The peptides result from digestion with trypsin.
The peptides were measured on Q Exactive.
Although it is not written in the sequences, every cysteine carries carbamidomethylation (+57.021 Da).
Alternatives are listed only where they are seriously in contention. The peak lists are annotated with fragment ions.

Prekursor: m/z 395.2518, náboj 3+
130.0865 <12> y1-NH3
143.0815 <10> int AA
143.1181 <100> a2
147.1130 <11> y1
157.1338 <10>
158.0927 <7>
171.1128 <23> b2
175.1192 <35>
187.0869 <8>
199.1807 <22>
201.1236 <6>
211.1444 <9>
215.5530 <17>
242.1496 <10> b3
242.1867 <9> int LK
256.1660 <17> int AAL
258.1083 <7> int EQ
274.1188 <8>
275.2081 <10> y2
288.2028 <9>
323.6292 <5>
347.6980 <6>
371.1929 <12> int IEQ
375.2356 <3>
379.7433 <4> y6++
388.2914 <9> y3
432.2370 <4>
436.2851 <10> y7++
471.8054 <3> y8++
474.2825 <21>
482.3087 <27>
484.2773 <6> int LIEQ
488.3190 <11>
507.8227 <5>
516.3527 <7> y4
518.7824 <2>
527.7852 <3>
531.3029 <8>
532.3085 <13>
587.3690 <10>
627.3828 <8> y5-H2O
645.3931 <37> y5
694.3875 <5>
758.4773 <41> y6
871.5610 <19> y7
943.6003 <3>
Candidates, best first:
#1 AVAALIEQLKK (prob. 99%)
Modifications: none
Matched intensity: 59%
Cleavages seen: 9 of 10
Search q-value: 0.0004
Stretches of unproven order: A1-V2